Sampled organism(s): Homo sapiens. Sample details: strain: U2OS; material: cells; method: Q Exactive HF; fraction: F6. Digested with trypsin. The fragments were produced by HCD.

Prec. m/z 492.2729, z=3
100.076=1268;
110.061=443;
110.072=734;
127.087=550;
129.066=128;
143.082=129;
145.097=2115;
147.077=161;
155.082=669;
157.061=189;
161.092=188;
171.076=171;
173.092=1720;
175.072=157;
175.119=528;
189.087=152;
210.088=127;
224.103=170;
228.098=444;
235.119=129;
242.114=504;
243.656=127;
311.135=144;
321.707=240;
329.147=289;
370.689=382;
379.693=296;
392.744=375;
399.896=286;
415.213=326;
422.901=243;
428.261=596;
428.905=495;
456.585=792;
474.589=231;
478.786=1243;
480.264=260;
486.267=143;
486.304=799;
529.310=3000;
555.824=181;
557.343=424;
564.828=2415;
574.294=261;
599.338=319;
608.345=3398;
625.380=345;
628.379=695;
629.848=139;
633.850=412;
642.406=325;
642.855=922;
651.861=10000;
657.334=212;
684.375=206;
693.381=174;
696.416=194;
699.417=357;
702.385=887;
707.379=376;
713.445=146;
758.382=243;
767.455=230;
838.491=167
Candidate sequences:
1) ATSSATTAAAPTLRR - high
Elemental formula: C60H107N21O22 | Theoretical neutral mass: 1473.7900 Da | Precursor mass error: +4.7 ppm | Cleavages seen: 11 of 14 | Organism: Homo sapiens | Neutral mass: 1473.797 Da | Residues whose order the peaks leave open: P11-R14
Fragment matches: y1 +R 175.119, y5 642.406, y5^2+ 321.707, y6 +A 713.445, y7^2+ +A 392.744, y8^2+ +A 428.261, y9^2+ +T 478.786, y10^2+ +T 529.310, y11^2+ +A 564.828, y12^2+ +S 608.345, y13^2+ +S 651.861, y14^2+ +T 702.385, b2 +AT 173.092, y5-NH3 625.380, y6-NH3 696.416, y7-NH3 767.455, y8-NH3 838.491, y11-H2O^2+ 555.824, y12-H2O^2+ 599.338, y13-H2O^2+ 642.855, y14-H2O^2+ 693.381, b2-H2O 155.082, b3-H2O 242.114, b4-H2O 329.147, a2 145.097, p-H2O^3+ 486.267, internal-AA 143.082, internal-SS-CO 147.077, internal-SS-H2O 157.061, internal-TS-CO 161.092, internal-TS-H2O 171.076, internal-SS 175.072, internal-TS 189.087